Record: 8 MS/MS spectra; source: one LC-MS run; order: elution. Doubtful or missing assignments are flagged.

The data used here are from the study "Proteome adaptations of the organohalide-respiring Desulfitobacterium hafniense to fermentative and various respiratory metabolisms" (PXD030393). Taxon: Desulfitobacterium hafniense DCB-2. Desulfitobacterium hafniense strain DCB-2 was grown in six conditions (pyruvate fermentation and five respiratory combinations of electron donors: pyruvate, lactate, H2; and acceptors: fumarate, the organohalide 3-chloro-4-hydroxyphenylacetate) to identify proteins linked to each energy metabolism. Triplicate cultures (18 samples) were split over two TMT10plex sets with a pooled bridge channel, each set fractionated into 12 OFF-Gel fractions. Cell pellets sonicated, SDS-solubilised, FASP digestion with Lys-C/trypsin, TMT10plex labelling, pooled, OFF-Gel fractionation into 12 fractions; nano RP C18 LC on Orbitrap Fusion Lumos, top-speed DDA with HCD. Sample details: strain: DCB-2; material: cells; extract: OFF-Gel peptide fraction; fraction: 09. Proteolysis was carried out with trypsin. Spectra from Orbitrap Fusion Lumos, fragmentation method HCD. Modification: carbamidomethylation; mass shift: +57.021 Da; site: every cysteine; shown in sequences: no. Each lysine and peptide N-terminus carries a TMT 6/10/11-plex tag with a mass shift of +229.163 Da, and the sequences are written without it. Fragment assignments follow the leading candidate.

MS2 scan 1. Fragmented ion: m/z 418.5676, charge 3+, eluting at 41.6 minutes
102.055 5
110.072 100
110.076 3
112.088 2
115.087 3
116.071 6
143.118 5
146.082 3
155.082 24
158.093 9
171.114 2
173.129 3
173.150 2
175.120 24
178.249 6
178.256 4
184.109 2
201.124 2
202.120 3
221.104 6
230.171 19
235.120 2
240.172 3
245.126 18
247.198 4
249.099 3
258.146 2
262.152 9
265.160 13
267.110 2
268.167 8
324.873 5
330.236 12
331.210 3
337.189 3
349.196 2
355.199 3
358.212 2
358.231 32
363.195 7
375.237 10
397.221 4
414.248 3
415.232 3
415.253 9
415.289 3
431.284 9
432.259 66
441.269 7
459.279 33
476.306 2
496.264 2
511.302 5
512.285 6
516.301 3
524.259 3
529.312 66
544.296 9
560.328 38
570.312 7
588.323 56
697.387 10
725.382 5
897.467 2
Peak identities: nothing assigned
Peptide candidates: not identified
Measured neutral mass: 1252.681 Da

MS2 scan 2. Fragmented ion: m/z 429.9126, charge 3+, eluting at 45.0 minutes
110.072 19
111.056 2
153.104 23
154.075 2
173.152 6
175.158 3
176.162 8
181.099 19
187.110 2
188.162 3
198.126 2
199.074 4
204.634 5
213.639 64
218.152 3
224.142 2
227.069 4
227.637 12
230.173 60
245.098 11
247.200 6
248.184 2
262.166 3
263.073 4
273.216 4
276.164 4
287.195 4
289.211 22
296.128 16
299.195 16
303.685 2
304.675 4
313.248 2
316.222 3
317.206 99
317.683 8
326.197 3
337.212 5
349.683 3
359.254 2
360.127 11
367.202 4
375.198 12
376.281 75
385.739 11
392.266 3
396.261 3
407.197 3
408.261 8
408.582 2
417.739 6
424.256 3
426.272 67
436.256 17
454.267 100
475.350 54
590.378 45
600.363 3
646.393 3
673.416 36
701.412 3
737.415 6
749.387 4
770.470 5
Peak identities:
y1	376.281
y2	475.350
y3	590.378
y4	737.415
y5^2	417.739
b1	317.206
b2	454.267
b2^2	227.637
b3^2	276.164
b4^2	349.683
b5^2	407.197
y1-17	359.254
y4-64	673.416
y5-64	770.470
y5-64^2	385.739
b2-18	436.256
b5-64	749.387
a1	289.211
a2	426.272
p-64^3	408.582
internal-PM(ox)	245.098
internal-M(ox)D	263.073
internal-PM(ox)D	360.127
H immonium	110.072
whole tag	230.173
Peptide candidates:
  SHPM(ox)DVK [very strong, 99%]
Theoretical neutral mass: 1286.7059 Da
Error: +7.8 ppm
Source protein: Peptidase M42 family protein (Dhaf_2766, B8FX71)
Protein positions: 232-238
Taxon: Desulfitobacterium hafniense
Measured neutral mass: 1286.716 Da
Order not shown by the fragments: none

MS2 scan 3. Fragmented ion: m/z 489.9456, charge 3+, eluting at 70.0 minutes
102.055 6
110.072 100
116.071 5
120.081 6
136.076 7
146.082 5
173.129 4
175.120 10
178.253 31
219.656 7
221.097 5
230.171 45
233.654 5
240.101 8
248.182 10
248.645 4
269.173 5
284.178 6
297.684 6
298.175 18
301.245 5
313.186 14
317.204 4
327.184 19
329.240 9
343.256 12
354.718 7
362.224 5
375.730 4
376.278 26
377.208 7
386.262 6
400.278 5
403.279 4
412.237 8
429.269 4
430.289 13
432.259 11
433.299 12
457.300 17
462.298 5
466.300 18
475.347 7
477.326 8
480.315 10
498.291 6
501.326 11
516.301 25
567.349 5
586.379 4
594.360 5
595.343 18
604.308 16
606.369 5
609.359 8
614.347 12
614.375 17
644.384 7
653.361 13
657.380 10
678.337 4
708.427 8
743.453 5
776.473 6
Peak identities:
y1	175.120
y4	432.259
y6	604.308
b1	317.204
b2	430.289
b4	614.375
a4	586.379
internal-LPS	298.175
H immonium	110.072
whole tag	230.171
Peptide candidates:
  SLPSHIGDGLSR [very strong, 99%]
Theoretical neutral mass: 1466.8044 Da
Error: +7.2 ppm
Source protein: Gamma-glutamyltransferase (Dhaf_3867, B8FS95)
Protein positions: 481-492
Taxon: Desulfitobacterium hafniense
Measured neutral mass: 1466.815 Da
Order not shown by the fragments: P3-S4, H5-I6, G7-D8, G9-S11

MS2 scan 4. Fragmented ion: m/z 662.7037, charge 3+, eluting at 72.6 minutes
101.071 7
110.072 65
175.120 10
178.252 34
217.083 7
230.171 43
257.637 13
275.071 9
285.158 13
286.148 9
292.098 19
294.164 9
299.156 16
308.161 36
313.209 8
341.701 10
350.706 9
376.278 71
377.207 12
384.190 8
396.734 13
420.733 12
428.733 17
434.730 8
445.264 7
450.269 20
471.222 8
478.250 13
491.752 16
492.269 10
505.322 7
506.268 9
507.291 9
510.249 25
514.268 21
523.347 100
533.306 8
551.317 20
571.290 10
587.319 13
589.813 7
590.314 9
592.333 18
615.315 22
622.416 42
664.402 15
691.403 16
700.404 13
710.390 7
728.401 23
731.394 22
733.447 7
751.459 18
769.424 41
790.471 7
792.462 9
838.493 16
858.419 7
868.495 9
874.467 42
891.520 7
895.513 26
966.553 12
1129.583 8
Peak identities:
y1	376.278
y2	505.322
y3	691.403
y4	790.471
y5	891.520
b6	731.394
b7^2	434.730
b8^2	491.752
y7-17^2	551.317
b10-18^2	589.813
Q immonium	101.071
H immonium	110.072
whole tag	230.171
b10-18^2 13C	590.314
Peptide candidates:
  AASSQGHNITVWEK [very strong, 99%]
Theoretical neutral mass: 1985.0736 Da
Error: +7.9 ppm
Source protein: NADH:flavin oxidoreductase/NADH oxidase (Dhaf_4536, B8FWN9)
Protein positions: 397-410
Taxon: Desulfitobacterium hafniense
Measured neutral mass: 1985.089 Da
Order not shown by the fragments: A1-G6

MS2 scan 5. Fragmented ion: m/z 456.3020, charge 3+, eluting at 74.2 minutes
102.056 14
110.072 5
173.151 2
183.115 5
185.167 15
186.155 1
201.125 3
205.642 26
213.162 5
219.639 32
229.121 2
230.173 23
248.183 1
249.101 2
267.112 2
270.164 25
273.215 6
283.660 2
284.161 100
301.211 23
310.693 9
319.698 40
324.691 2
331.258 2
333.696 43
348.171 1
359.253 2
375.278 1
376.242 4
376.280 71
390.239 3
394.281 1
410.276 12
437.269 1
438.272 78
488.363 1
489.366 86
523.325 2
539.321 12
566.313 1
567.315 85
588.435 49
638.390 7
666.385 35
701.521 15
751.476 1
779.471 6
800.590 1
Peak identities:
y1	376.280
y2	489.366
y3	588.435
y4	701.521
y5	800.590
b1	301.211
b2	438.272
b2^2	219.639
b3	567.315
b3^2	284.161
b4	666.385
b4^2	333.696
b5	779.471
b5^2	390.239
y1-17	359.253
b4-18^2	324.691
a1	273.215
a2	410.276
a3	539.321
a4	638.390
a5	751.476
internal-VI-28	185.167
internal-EV-28	201.125
internal-VI	213.162
internal-EV	229.121
internal-HE-18	249.101
internal-HE	267.112
E immonium	102.056
H immonium	110.072
whole tag	230.173
Peptide candidates:
  AHEVIVLK [very strong, 99%]
Theoretical neutral mass: 1365.8750 Da
Error: +6.7 ppm
Source protein: ABC transporter related (Dhaf_3888, B8FSB6)
Protein positions: 212-219
Taxon: Desulfitobacterium hafniense
Measured neutral mass: 1365.884 Da
Order not shown by the fragments: none

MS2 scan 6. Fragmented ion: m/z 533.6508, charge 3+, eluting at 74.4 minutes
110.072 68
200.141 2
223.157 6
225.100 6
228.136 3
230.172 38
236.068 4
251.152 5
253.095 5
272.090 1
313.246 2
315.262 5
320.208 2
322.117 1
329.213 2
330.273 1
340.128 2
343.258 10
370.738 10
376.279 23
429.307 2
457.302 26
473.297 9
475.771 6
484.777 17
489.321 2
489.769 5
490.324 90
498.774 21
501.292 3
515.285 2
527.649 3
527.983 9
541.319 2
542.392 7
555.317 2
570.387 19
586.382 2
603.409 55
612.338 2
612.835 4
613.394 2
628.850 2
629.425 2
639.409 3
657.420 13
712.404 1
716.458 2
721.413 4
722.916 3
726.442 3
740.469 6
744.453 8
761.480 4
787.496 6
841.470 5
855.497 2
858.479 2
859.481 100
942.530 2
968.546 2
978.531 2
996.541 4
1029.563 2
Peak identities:
y1	376.279
y2	490.324
y3	603.409
y4	740.469
y4^2	370.738
y5	855.497
y6	942.530
y7	1029.563
y7^2	515.285
y9^2	628.850
b1	343.258
b2	457.302
b3	570.387
b4	657.420
b5	744.453
b6	859.481
b7	996.541
b7^2	498.774
b8^2	555.317
b9^2	612.338
y2-17	473.297
y3-17	586.382
b4-18	639.409
b5-18	726.442
b6-18	841.470
b7-18	978.531
b7-18^2	489.769
a1	315.262
a2	429.307
a3	542.392
a4	629.425
a5	716.458
a7	968.546
p-18^3	527.649
internal-NL-28	200.141
internal-HL-28	223.157
internal-DH-28	225.100
internal-NL	228.136
internal-HL	251.152
internal-DH	253.095
internal-SDH-18	322.117
internal-SDH	340.128
H immonium	110.072
whole tag	230.172
Peptide candidates:
  LNLSSDHLNK [very strong, 99%]
Theoretical neutral mass: 1597.9194 Da
Error: +7.0 ppm
Source protein: Diguanylate cyclase (Dhaf_3467, B8FQ24)
Protein positions: 43-52
Taxon: Desulfitobacterium hafniense
Measured neutral mass: 1597.931 Da
Order not shown by the fragments: none

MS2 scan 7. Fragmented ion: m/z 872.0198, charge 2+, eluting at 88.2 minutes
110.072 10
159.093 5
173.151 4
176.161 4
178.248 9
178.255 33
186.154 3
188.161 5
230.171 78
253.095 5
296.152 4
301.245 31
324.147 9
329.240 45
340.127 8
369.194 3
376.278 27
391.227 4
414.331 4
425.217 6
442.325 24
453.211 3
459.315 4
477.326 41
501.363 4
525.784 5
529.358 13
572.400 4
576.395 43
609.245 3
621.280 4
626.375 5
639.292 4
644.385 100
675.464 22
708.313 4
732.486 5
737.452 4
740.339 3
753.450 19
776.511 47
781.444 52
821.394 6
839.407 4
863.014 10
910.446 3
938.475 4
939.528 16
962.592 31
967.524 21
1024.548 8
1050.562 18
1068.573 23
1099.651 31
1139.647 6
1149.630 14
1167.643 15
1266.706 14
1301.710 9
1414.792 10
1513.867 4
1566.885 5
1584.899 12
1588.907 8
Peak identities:
y1	376.278
y2	477.326
y3	576.395
y4	675.464
y5	776.511
y6	962.592
y7	1099.651
y9	1301.710
y10	1414.792
b1	329.240
b2	442.325
b3	529.358
b4	644.385
b5	781.444
b5^2	391.227
b6	967.524
b7	1068.573
b8	1167.643
b9	1266.706
y2-18	459.315
b4-18	626.375
b7-18	1050.562
b7-18^2	525.784
b8-18	1149.630
a1	301.245
a2	414.331
a3	501.363
a5	753.450
a6	939.528
a8	1139.647
p-18^2	863.014
internal-DH	253.095
internal-HW-28	296.152
internal-HW	324.147
internal-SDH	340.127
internal-LSDH	453.211
H immonium	110.072
W immonium	159.093
whole tag	230.171
Peptide candidates:
  VLSDHWTVVTK [very strong, 99%]
Theoretical neutral mass: 1742.0133 Da
Error: +6.8 ppm
Source protein: Methionine aminopeptidase (map, B8G1Y8)
Protein positions: 213-223
Taxon: Desulfitobacterium hafniense
Measured neutral mass: 1742.025 Da
Order not shown by the fragments: none

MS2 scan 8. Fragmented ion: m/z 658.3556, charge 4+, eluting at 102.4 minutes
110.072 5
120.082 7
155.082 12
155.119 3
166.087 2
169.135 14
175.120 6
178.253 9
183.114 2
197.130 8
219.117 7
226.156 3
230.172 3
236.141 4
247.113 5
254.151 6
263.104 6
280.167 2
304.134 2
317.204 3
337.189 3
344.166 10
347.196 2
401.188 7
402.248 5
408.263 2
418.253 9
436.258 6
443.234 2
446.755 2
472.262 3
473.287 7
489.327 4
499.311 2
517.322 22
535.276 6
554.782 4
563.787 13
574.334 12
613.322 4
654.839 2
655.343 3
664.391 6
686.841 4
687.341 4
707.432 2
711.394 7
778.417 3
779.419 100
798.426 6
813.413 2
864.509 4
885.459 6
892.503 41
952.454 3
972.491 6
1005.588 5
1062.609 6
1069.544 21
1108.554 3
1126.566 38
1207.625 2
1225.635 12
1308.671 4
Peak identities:
y1	175.120
y4	402.248
y5	473.287
y6	574.334
y7	711.394
y8	798.426
y9	885.459
y9^2	443.234
y10	972.491
y11	1069.544
y11^2	535.276
y12	1126.566
y12^2	563.787
y13	1225.635
y13^2	613.322
y14^2	686.841
y17^2	813.413
b1	317.204
b2	418.253
b3	517.322
b4	664.391
b5	779.419
b6	892.503
b7	1005.588
b8	1062.609
y7-18^2	347.196
y12-18	1108.554
y12-18^2	554.782
y13-18	1207.625
y14-64	1308.671
y14-64^2	654.839
b3-18	499.311
a3	489.327
a6	864.509
internal-GP	155.082
internal-PV-28	169.135
internal-PV	197.130
internal-VM(ox)-28	219.117
internal-VM(ox)	247.113
internal-GPV	254.151
internal-FD	263.104
internal-M(ox)VG	304.134
internal-PVM(ox)	344.166
internal-GPVM(ox)	401.188
H immonium	110.072
F immonium	120.082
whole tag	230.172
y14-64^2 13C	655.343
y14^2 13C	687.341
Peptide candidates:
  STVFDLIGPVM(ox)VGPSSSHTAGAVR [very strong, 99%]
Theoretical neutral mass: 2629.3737 Da
Error: +7.4 ppm
Source protein: L-serine deaminase (Dhaf_3836, B8FS64)
Protein positions: 4-27
Taxon: Desulfitobacterium hafniense
Measured neutral mass: 2629.393 Da
Order not shown by the fragments: P9-V10, G21-V23